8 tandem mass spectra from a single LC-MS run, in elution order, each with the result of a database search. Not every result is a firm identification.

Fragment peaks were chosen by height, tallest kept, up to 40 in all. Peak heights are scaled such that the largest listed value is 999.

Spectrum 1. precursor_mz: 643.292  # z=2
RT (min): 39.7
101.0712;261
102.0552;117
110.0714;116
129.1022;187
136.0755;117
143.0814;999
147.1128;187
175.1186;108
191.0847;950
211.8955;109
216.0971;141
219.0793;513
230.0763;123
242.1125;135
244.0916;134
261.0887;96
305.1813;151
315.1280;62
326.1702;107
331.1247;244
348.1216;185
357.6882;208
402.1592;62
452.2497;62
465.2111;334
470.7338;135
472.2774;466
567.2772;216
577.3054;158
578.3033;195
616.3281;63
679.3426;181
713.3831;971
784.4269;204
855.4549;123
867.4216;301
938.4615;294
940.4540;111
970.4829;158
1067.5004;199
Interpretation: SMEASTTLC[+57.0215]GTK (confidence 99%)
Peaks accounted for: E immonium 102.0552, y1-H2O+ 129.1022, y1+ 147.1128, a2+ 191.0847, b2+ 219.0793, y3+ 305.1813, b3+ 348.1216, y4+ 465.2111, y6+ 679.3426, y8+ 867.4216, y9+ 938.4615, y10+ 1067.5004

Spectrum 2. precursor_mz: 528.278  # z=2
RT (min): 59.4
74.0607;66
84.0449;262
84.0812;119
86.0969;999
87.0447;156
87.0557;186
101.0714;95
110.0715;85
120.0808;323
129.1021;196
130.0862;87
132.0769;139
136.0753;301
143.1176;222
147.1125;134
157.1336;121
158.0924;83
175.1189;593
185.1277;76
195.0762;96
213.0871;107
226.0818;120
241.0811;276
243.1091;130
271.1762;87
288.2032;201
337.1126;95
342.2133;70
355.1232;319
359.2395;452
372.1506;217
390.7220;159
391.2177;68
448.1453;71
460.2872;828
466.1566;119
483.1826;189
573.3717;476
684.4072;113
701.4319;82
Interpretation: [-17.0265]-QENQLTAIR (confidence 99%)
Peaks accounted for: T immonium 74.0607, a1+ 84.0449, L/I immonium 86.0969, N immonium 87.0557, Q immonium 101.0714, internal AI-CO 157.1336, y1-NH3+ 158.0924, y1+ 175.1189, internal AI 185.1277, a2+ 213.0871, b2+ 241.0811, internal NQ 243.1091, y2-NH3+ 271.1762, y2+ 288.2032, b3-H2O+ 337.1126, y3-NH3+ 342.2133, b3+ 355.1232, y3+ 359.2395, internal ENQ 372.1506, y4+ 460.2872, b4-NH3+ 466.1566, b4+ 483.1826, y5+ 573.3717, y6-NH3+ 684.4072, y6+ 701.4319

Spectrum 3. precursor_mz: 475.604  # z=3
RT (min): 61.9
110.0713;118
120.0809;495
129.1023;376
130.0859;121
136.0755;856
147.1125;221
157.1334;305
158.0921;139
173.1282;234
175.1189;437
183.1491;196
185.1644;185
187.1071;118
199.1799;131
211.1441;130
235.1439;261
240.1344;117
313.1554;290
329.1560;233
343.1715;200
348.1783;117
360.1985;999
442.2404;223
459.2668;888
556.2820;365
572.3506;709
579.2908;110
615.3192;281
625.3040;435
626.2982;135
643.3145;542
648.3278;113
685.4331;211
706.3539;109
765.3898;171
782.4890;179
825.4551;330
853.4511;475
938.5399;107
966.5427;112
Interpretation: NQGLETPLLQRR (confidence 70%)
Peaks accounted for: y1-NH3+ 158.0921, y1+ 175.1189, y3-NH3+ 442.2404, y3+ 459.2668, y4+ 572.3506, b6-H2O+ 625.3040, b6-NH3+ 626.2982, b6+ 643.3145, y5+ 685.4331, y6+ 782.4890, b8+ 853.4511, b9+ 966.5427

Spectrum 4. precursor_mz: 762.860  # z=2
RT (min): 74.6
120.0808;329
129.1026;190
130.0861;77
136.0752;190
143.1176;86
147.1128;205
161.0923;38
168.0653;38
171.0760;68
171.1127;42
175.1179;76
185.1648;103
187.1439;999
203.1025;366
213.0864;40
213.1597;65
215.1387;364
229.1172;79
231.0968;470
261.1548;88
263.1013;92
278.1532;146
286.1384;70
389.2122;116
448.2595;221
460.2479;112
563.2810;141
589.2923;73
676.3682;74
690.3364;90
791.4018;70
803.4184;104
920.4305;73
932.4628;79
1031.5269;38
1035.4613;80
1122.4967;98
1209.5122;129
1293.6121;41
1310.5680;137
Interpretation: TLTSSDEDIDGLMK (confidence 99%)
Peaks accounted for: y1-H2O+ 129.1026, y1-NH3+ 130.0861, internal GL-CO 143.1176, y1+ 147.1128, internal GL 171.1127, a2+ 187.1439, b2+ 215.1387, internal DI 229.1172, y2+ 278.1532, internal IDG 286.1384, y4+ 448.2595, y5+ 563.2810, y6+ 676.3682, y7+ 791.4018, y8+ 920.4305, y9+ 1035.4613, y10+ 1122.4967, y11+ 1209.5122, y12+ 1310.5680

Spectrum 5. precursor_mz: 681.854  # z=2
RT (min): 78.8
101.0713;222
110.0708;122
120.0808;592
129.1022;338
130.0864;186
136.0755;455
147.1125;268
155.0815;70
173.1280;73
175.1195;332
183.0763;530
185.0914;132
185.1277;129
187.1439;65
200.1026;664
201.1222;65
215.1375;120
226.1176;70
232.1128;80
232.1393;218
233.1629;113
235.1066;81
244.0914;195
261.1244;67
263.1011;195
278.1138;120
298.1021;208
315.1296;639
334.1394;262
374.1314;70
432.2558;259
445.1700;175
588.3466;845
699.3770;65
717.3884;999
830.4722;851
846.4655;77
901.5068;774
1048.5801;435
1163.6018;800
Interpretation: AQDFAIEGVTVGR (confidence 99%)
Peaks accounted for: Q immonium 101.0713, F immonium 120.0808, internal VT-CO 173.1280, y1+ 175.1195, b2-NH3+ 183.0763, internal AI 185.1277, b2+ 200.1026, internal VT 201.1222, y2+ 232.1393, internal DF-CO 235.1066, internal QD 244.0914, internal DF 263.1011, b3-NH3+ 298.1021, b3+ 315.1296, internal DFA 334.1394, y4+ 432.2558, b4-NH3+ 445.1700, y6+ 588.3466, y7-H2O+ 699.3770, y7+ 717.3884, y8+ 830.4722, y9+ 901.5068, y10+ 1048.5801, y11+ 1163.6018

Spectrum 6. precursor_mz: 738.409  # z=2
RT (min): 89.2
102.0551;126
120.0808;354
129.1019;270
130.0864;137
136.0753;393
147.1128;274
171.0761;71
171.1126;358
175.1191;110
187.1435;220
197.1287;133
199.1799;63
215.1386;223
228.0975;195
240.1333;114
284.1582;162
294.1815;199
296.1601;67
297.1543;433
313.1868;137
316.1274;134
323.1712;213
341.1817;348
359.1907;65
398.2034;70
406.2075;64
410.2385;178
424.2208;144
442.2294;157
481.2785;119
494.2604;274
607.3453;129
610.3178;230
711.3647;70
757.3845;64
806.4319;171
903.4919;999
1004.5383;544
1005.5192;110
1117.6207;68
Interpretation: LGSTLTPAQLAEFK (confidence 99%)
Peaks accounted for: E immonium 102.0551, F immonium 120.0808, y1-H2O+ 129.1019, y1-NH3+ 130.0864, y1+ 147.1128, b2+ 171.1126, internal TL-CO 187.1435, internal TL-H2O 197.1287, internal TL 215.1386, b3-H2O+ 240.1333, y2+ 294.1815, internal PAQ 297.1543, internal AQL 313.1868, b4-H2O+ 341.1817, b4+ 359.1907, internal TPAQ 398.2034, internal PAQL 410.2385, internal QLAE 442.2294, internal PAQLA 481.2785, y4+ 494.2604, y5+ 607.3453, internal PAQLAE 610.3178, y7+ 806.4319, y8+ 903.4919, y9+ 1004.5383, y10+ 1117.6207

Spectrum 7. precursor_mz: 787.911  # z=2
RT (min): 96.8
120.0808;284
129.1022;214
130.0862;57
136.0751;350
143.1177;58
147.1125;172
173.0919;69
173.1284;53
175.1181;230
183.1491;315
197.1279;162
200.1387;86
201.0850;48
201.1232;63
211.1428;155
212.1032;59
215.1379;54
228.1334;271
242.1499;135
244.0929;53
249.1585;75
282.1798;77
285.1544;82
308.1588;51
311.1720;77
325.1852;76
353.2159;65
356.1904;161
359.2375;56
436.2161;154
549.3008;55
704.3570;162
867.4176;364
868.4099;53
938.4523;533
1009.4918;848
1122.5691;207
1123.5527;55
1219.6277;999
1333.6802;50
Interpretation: AGLNPIAAYSEEALR (confidence 99%)
Peaks accounted for: Y immonium 136.0751, internal EA-CO 173.0919, y1+ 175.1181, internal PI-CO 183.1491, internal LN-CO 200.1387, internal EA 201.0850, internal PI 211.1428, internal NP 212.1032, internal LN 228.1334, b3+ 242.1499, internal PIA 282.1798, internal GLN 285.1544, internal LNP 325.1852, internal PIAA 353.2159, b4+ 356.1904, y3+ 359.2375, b5-NH3+ 436.2161, b6-NH3+ 549.3008, y6+ 704.3570, y7+ 867.4176, y7+ isotope 868.4099, y8+ 938.4523, y9+ 1009.4918, y10+ 1122.5691, y11+ 1219.6277, y12+ 1333.6802

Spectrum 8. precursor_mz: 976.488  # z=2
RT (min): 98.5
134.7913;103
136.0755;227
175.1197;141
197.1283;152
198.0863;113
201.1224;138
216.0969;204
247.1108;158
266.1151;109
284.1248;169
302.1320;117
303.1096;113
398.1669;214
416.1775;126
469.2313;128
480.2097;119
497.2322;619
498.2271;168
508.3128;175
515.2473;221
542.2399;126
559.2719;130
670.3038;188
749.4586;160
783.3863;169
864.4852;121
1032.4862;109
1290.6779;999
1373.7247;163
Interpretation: EATNVM[+15.9949]PSEIDQITFLK (confidence 90%)
Peaks accounted for: internal TN-H2O 198.0863, internal TN 216.0969, internal VM[+15.9949] 247.1108, b3-H2O+ 284.1248, b3+ 302.1320, b4-H2O+ 398.1669, b4+ 416.1775, b5-H2O+ 497.2322, b5-NH3+ 498.2271, y4+ 508.3128, b5+ 515.2473, internal PSEID 542.2399, internal PSEIDQ 670.3038, y6+ 749.4586, y7+ 864.4852, y11+ 1290.6779, y12-CH4SO+ 1373.7247

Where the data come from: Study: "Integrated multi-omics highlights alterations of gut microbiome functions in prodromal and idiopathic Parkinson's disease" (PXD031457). Sample conditions: organism: human gut metagenome; material: feces. The digest was prepared with trypsin. MS used: Q Exactive HF.